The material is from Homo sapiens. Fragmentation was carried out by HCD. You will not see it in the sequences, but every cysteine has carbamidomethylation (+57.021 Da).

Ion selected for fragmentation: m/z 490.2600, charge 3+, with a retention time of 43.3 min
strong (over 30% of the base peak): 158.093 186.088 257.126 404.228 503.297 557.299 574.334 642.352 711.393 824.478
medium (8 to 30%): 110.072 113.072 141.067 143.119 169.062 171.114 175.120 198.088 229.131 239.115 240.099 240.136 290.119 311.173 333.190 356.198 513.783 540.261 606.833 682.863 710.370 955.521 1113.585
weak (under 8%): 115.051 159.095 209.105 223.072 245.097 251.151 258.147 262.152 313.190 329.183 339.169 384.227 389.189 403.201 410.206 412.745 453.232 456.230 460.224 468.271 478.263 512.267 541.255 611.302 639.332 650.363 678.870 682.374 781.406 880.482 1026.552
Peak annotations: 175.12 y1+, 262.15 y2+, 333.19 y3+, 404.23 y4+, 503.30 y5+, 574.33 y6+, 711.39 y7+, 824.48 y8+, 412.75 y8++, 955.52 y9+, 478.26 y9++, 1026.55 y10+, 513.78 y10++, 1113.59 y11+, 557.30 y11++, 606.83 y12++, 642.35 y13++, 186.09 b2+, 257.13 b3+, 356.20 b4+, 169.06 b2-NH3+, 239.12 b3-H2O+, 240.10 b3-NH3+, 339.17 b4-NH3+, 158.09 a2+, 229.13 a3+, 143.12 int. AV-CO, 171.11 int. AV, 209.11 int. HA, 240.14 int. AVS-H2O, 251.15 int. LH, 258.15 int. AVS, 290.12 int. SAM, 313.19 int. AVAA, 329.18 int. AAVS, 389.19 int. VSAM, 403.20 int. SAML, 453.23 int. AMLH, 110.07 imm H, 159.10 a2+ M+1
Rank 1: NAAVSAMLHAVAASR - 90%
Theoretical neutral mass: 1467.7616 Da
Mass error: -2.4 ppm
Backbone bonds with an ion: 13 of 14
Precursor neutral mass: 1467.758 Da
Stretches of unproven order: N1-A2